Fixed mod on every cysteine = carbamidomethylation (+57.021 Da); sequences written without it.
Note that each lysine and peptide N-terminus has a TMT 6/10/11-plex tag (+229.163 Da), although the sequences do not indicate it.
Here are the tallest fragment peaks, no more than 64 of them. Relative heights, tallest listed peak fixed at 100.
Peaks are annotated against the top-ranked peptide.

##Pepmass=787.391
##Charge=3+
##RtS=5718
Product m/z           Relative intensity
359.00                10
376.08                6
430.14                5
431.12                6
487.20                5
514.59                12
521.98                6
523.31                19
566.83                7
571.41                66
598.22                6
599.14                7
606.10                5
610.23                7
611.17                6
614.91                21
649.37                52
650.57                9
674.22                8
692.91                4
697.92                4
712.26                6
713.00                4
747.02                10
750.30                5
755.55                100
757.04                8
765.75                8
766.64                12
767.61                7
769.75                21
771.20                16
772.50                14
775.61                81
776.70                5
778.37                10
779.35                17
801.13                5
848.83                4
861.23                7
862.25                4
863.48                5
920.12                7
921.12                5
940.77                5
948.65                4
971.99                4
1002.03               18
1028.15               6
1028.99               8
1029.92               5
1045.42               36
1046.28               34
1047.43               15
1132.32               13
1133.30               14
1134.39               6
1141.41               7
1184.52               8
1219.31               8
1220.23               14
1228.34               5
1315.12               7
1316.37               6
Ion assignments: 521.98: y4 | 861.23: y7 +PLE | 431.12: y7++ | 1045.42: y9 +PS | 523.31: y9++ | 1132.32: y10 +S | 1219.31: y11 +S | 610.23: y11++ | 430.14: b2 +EA | 598.22: b4 +PA | 712.26: b6 +GG | 1141.41: b11 | 571.41: b11++ | 1228.34: b12 +S | 614.91: b12++ | 750.30: b15++ +SPS | 649.37: b13-H2O++ | 771.20: a7 | 359.00: y3 or b1 | 862.25: y7 13C
Candidates, best first: {"EAPAGGSGDGLSSPSPLEYSPR": "99%"}
PTMs: only the fixed ones
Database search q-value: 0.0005
Protein's organism: Mus musculus
Residues the ladder does not order: E1-A2, P3-A4, S7-L11, P14-S15, P16-E18, Y19-R22

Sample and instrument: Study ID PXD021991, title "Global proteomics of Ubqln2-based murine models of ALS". Species listed for the study: Homo sapiens and Mus musculus. Conditions of this sample: material: hippocampus; tmt channels: Ubqln2 knockout and wild type littermates mixed; method: TMT10-plex SPS-MS3, Orbitrap Fusion; fraction: 7. Protein cleavage by trypsin. Acquired with CID fragmentation. Fragments were measured at unit resolution, so match them within 0.5 m/z.